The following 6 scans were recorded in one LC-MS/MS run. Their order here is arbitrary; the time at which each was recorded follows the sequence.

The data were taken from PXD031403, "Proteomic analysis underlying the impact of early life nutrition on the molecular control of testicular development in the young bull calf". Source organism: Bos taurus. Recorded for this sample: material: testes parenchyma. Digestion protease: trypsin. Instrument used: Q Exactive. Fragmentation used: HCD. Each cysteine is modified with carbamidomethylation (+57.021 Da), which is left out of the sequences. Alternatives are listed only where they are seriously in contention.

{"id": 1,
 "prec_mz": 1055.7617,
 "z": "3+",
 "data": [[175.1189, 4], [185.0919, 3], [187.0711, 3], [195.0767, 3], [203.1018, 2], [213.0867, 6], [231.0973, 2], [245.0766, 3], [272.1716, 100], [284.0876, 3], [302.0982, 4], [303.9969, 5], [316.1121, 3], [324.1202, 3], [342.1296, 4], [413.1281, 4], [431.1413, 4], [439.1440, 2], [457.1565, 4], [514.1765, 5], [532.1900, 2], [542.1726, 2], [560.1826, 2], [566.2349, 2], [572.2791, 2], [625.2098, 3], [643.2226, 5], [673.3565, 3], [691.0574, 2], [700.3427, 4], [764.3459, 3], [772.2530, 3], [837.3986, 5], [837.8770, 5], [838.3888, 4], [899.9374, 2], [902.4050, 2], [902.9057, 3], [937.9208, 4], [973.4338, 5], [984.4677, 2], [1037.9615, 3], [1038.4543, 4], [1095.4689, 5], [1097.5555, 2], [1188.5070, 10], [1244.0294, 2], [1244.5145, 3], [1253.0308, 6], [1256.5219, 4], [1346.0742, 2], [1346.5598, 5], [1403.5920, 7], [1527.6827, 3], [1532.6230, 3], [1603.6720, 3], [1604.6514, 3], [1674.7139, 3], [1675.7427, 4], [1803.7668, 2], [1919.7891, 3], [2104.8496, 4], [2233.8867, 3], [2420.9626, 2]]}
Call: ETEN(deam)GEEGEDEAAEFGEEDLFHQQGDPR
Match probability: 0.98
Ion assignments:
175.1189 y1
187.0711 internal-GE
203.1018 a2
213.0867 b2-H2O
231.0973 b2
245.0766 internal-EN(deam)
272.1716 y2
284.0876 internal-EN(deam)G-H2O
302.0982 internal-EN(deam)G
316.1121 internal-GEE
342.1296 b3-H2O
431.1413 internal-EN(deam)GE
457.1565 b4-H2O
514.1765 b5-H2O
532.1900 b5
572.2791 y5
643.2226 b6-H2O
700.3427 y6
764.3459 y13(2+)
772.2530 b7-H2O
837.3986 y7
837.8770 y14(2+)
902.4050 y15(2+)
902.9057 y15(2+) 13C
937.9208 y16(2+)
973.4338 y17(2+)
984.4677 y8
1037.9615 y18(2+)
1038.4543 y18(2+) 13C
1095.4689 y19(2+)
1097.5555 y9
1188.5070 y21(2+)
1244.0294 y22-H2O(2+)
1244.5145 y22-NH3(2+)
1253.0308 y22(2+)
1346.0742 y24(2+)
1403.5920 y25(2+)
1527.6827 y13
Elution time: 70.5 minutes

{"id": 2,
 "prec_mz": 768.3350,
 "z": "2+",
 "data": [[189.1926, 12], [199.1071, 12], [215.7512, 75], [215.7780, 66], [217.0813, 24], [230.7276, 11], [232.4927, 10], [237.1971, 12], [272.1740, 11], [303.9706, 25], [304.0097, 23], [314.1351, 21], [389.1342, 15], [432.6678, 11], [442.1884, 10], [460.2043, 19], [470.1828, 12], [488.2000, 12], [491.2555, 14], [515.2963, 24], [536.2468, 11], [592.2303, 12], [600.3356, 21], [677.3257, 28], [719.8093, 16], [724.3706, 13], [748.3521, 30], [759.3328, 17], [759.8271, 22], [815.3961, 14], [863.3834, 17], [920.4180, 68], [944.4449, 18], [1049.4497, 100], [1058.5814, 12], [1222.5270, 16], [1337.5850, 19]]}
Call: PTDYDEGQDDRPK
Match probability: 0.99
Ion assignments:
199.1071 b2
314.1351 b3
515.2963 y4
592.2303 b5
719.8093 y12(2+)
759.3328 precursor-H2O(2+)
759.8271 precursor-NH3(2+)
815.3961 y7
944.4449 y8
1222.5270 y10
1337.5850 y11
Elution time: 19.2 minutes

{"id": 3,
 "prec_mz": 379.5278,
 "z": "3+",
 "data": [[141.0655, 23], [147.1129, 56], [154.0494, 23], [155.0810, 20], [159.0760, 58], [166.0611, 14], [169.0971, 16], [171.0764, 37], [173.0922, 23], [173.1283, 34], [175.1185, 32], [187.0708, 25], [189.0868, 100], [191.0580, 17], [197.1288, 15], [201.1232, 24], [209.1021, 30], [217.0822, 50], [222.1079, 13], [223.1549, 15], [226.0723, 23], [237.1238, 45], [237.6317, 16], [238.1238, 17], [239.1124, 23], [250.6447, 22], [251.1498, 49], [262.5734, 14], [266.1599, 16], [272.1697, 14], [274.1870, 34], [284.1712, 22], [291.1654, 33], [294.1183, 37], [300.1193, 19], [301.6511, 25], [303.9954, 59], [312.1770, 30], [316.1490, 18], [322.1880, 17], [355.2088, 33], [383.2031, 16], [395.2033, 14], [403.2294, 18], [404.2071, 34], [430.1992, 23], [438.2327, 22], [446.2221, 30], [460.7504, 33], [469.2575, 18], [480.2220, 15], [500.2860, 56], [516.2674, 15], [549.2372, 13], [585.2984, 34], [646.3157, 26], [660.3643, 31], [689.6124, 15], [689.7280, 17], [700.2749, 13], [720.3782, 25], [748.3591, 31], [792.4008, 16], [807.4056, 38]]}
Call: SELSDLHAHK
Match probability: 0.99
Ion assignments:
147.1129 y1
189.0868 a2
217.0822 b2
238.1238 y4-NH3(2+)
266.1599 y2-H2O
284.1712 y2
316.1490 internal-LSD
322.1880 internal-LHA
355.2088 y3
395.2033 y7-H2O(2+)
404.2071 y7(2+)
460.7504 y8(2+)
516.2674 y9-H2O(2+)
720.3782 y6
807.4056 y7
Elution time: 21.9 minutes

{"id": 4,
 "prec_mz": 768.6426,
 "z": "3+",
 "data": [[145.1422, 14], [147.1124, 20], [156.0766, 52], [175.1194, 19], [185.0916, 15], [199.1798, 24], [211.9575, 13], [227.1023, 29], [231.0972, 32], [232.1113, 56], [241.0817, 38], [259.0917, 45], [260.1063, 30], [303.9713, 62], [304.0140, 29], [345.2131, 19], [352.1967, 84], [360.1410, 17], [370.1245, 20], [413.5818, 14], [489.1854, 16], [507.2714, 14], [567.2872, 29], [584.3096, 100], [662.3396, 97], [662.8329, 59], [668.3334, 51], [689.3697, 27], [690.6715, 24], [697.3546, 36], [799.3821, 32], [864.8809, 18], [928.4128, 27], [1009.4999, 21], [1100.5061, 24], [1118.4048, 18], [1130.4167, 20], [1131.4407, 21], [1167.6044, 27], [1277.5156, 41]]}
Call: TEEEEQDQEEEEMTNTPVH
Match probability: 0.99
Ion assignments:
156.0766 y1
231.0972 b2
352.1967 y3
360.1410 b3
489.1854 b4
567.2872 y5
668.3334 y6
799.3821 y7
928.4128 y8
1118.4048 b9
Elution time: 39.4 minutes

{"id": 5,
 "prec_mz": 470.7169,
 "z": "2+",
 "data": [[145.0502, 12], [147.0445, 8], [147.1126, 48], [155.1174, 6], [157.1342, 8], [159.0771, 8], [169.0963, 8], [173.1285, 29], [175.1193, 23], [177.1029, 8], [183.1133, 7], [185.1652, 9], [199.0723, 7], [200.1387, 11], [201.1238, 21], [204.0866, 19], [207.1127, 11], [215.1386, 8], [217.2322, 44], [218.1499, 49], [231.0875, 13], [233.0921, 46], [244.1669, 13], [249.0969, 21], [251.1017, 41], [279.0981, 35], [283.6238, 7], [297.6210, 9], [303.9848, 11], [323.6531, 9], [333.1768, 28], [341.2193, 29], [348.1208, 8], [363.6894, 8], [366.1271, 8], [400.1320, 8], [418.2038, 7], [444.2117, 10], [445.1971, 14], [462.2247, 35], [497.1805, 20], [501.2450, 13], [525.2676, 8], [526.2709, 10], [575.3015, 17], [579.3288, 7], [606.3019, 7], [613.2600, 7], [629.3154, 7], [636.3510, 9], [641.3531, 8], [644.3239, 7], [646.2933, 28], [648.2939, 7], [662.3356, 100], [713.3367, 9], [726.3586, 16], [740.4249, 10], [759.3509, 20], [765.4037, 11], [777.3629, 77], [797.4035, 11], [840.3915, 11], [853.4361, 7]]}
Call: YN(deam)SLEDAK
Match probability: 0.99
Ion assignments:
147.1126 y1
200.1387 y2-H2O
201.1238 y2-NH3
218.1499 y2
251.1017 a2
279.0981 b2
333.1768 y3
348.1208 b3-H2O
366.1271 b3
444.2117 y4-H2O
445.1971 y4-NH3
575.3015 y5
644.3239 y6-H2O
662.3356 y6
759.3509 y7-H2O
777.3629 y7
Elution time: 23.9 minutes

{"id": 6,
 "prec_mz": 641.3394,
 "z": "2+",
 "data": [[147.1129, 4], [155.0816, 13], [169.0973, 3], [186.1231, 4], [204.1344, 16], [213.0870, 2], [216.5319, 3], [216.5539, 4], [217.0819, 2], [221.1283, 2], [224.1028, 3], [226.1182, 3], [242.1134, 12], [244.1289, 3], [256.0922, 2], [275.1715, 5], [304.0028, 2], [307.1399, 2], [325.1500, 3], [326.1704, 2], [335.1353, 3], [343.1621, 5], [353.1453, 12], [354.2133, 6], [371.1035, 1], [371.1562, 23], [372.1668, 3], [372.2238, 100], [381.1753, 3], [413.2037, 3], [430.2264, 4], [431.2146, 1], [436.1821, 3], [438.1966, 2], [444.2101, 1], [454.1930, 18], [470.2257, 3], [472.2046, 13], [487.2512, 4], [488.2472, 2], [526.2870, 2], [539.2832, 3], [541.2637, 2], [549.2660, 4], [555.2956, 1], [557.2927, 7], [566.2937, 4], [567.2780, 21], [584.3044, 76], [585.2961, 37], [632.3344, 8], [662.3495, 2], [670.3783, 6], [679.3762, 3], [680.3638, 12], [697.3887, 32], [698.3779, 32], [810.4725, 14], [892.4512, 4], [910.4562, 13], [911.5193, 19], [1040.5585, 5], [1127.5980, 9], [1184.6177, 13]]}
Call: PGSETIIPDPAGK
Match probability: 0.99
Ion assignments:
147.1129 y1
155.0816 b2
169.0973 internal-PA
186.1231 y2-H2O
204.1344 y2
213.0870 internal-PD
217.0819 internal-SE
224.1028 b3-H2O
226.1182 internal-PAG
242.1134 b3
275.1715 y3
326.1704 internal-IPD
343.1621 a4
353.1453 b4-H2O
354.2133 y4-H2O
371.1562 b4
372.2238 y4
381.1753 internal-PDPA
431.2146 internal-SETI
438.1966 internal-PDPAG
444.2101 a5
454.1930 b5-H2O
470.2257 y5-NH3
472.2046 b5
487.2512 y5
555.2956 y11-H2O(2+)
566.2937 y6-H2O
567.2780 b6-H2O
584.3044 y6
632.3344 precursor-H2O(2+)
670.3783 a7
679.3762 y7-H2O
680.3638 b7-H2O
697.3887 y7
698.3779 b7
810.4725 y8
910.4562 b9
911.5193 y9
1040.5585 y10
1127.5980 y11
1184.6177 y12
Elution time: 50.6 minutes